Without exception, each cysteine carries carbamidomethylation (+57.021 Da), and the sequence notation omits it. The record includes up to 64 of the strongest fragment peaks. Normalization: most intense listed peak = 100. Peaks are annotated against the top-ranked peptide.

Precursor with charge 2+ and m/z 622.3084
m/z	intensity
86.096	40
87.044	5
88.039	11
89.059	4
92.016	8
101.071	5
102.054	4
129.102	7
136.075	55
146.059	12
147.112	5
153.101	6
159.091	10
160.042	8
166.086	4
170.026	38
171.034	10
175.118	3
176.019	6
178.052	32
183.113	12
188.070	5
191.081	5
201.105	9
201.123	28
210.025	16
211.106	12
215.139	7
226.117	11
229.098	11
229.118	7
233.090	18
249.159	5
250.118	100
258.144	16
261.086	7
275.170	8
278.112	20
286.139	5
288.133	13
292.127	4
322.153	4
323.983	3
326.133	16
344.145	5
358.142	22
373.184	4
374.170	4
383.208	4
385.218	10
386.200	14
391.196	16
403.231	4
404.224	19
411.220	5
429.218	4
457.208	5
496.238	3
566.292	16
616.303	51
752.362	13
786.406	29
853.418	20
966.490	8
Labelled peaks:
  147.112 y1
  275.170 y2
  403.231 y3
  566.292 y4
  853.418 y6
  278.112 b2
  391.196 b3
  129.102 y1-H2O
  258.144 y2-NH3
  385.218 y3-H2O
  386.200 y3-NH3
  261.086 b2-NH3
  373.184 b3-H2O
  374.170 b3-NH3
  250.118 a2
  215.139 int LT
  288.133 int TW
  292.127 int YQ
  86.096 imm L/I
  101.071 imm Q
  136.075 imm Y
  159.091 imm W
Interpretation: NYLTWYQQK, probability 99%
PTMs: none | Formula: C59H82N14O16 | Theoretical neutral mass: 1242.6033 Da | Explained intensity: 44% | Bond coverage: 6 of 8 | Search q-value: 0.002 | Neutral mass: 1242.602 Da | Stretches of unproven order: N1-Y2, T4-W5

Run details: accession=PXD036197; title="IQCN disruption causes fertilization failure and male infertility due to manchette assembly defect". organism=Mus musculus. The study examines how loss of the IQ-motif protein IQCN causes sperm head defects and fertilization failure. Calmodulin was immunoprecipitated from testes of wild-type and Iqcn knockout mice (two per group) and co-precipitated proteins were quantified label-free by LC-MS to find calmodulin-binding proteins altered by IQCN loss. Recorded for this sample: strain: C57BL/6J; material: testis; time: 8 weeks of age; extract: calmodulin immunoprecipitation eluate. The proteins had been digested by trypsin. The peptides were measured on Q Exactive HF. Fragment peaks have been charge-reduced to 1+ wherever their charge could be determined.